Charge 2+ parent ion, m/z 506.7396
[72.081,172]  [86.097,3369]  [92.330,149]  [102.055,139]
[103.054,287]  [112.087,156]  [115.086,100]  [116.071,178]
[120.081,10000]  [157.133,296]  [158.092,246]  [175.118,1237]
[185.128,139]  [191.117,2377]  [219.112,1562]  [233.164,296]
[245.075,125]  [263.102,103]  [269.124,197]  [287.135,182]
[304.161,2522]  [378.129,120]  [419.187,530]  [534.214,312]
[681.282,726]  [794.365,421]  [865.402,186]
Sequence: FALFDDER (prob. 0.99)
Mods: none
Chemical formula: C46H65N11O15
Precursor mass error: -1.5 ppm
Backbone bonds with an ion: 7 of 7
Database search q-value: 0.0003
Residues the ladder does not order: none
Fragment assignments:
[72.081,172] [unassigned]  [86.097,3369] [imm. L/I]  [92.330,149] [unassigned]  [102.055,139] [imm. E]
[103.054,287] [unassigned]  [112.087,156] [imm. R-NH3]  [115.086,100] [unassigned]  [116.071,178] [unassigned]
[120.081,10000] [imm. F]  [157.133,296] [AL-CO internal]  [158.092,246] [y1-NH3]  [175.118,1237] [y1]
[185.128,139] [AL internal]  [191.117,2377] [a2]  [219.112,1562] [b2]  [233.164,296] [unassigned]
[245.075,125] [DE internal]  [263.102,103] [FD internal]  [269.124,197] [unassigned]  [287.135,182] [y2-NH3]
[304.161,2522] [y2]  [378.129,120] [FDD internal]  [419.187,530] [y3]  [534.214,312] [y4]
[681.282,726] [y5]  [794.365,421] [y6]  [865.402,186] [y7]

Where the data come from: Peptides were generated by digestion with trypsin. How were the ions fragmented? By HCD.